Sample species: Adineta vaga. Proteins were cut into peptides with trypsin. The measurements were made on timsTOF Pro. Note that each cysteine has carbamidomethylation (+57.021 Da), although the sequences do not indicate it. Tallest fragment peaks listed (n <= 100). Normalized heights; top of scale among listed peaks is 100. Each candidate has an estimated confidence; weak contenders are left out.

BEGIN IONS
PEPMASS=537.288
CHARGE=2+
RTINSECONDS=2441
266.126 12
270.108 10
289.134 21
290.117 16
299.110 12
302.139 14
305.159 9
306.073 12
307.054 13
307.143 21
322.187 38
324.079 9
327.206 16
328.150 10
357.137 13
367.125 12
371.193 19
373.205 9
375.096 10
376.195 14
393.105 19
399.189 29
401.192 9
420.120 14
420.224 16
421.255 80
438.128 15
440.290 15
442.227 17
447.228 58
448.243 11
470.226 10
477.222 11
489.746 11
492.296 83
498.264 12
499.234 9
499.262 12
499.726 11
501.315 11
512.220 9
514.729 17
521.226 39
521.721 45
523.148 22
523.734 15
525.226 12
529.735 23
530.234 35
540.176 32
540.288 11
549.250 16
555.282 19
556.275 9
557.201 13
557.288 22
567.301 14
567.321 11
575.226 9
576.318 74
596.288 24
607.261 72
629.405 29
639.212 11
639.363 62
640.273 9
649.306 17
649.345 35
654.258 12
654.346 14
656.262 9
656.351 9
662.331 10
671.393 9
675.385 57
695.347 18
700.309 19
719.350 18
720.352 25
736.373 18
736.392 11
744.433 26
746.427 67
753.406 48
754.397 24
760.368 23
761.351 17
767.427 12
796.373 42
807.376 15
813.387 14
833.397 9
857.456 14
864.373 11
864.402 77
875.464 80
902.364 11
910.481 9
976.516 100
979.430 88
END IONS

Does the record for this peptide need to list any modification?
No reportable modification.

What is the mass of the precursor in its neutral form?
From (m/z − 1.00728) × 2 we get 1072.561 Da.

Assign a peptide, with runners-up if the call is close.
PTEAVGVICK
How sure: secure

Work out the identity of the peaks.
  976.516 y9
  875.464 y8
  576.318 y5
  746.427 y7
  675.385 y6
  399.189 b4
  289.134 y2-18
  307.143 y2
  371.193 a4
  555.282 b6
  290.117 y2-17
  420.224 y3
  654.346 b7
  857.456 y8-18
  767.427 b8
  498.264 b5
  328.150 b3

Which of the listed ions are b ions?
b3, b4, b5, b6, b7 and b8.

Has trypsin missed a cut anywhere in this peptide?
Zero missed sites.